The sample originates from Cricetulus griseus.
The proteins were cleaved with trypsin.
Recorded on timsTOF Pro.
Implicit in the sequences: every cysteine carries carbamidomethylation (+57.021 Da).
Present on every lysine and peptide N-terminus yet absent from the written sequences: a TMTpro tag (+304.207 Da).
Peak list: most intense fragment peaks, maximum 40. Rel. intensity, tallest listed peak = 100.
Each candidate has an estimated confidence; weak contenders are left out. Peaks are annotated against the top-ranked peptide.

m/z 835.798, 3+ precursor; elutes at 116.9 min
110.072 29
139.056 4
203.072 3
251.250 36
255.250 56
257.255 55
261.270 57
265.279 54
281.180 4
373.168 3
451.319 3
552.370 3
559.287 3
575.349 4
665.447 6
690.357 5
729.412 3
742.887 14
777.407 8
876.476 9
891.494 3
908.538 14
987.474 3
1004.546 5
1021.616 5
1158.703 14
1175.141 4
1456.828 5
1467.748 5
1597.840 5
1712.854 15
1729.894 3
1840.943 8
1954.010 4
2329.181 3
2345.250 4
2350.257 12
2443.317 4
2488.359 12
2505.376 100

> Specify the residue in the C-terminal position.
That is lysine (K).

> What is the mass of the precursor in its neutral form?
Result 2504.372 Da; calc: (m/z − 1.00728) × 3.

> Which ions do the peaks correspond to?
y1: 451.319
y2: 552.370
y3: 665.447
y5: 908.538
y6: 1021.616
y7: 1158.703
b3: 575.349
b5: 777.407
b6: 876.476
b7: 1004.546
b11²⁺: 742.887
b12: 1597.840
b13: 1712.854
b14: 1840.943
b15: 1954.010
y5-NH3: 891.494
b11-NH3: 1467.748
parent: 2505.376
imm. H: 110.072

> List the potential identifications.
AAQDSVQLTEHLDQLTK (0.99)

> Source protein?
Niban apoptosis regulator 1 (Niban1, G3H9S0), residues 381 to 397.

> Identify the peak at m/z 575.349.
The annotation at m/z 575.349 is b3, which stands for the first 3 residues (AAQ), charge 1+.

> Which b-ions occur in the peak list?
b3, b5, b6, b7, b11, b12, b13, b14 and b15.

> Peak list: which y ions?
y1, y2, y3, y5, y6 and y7.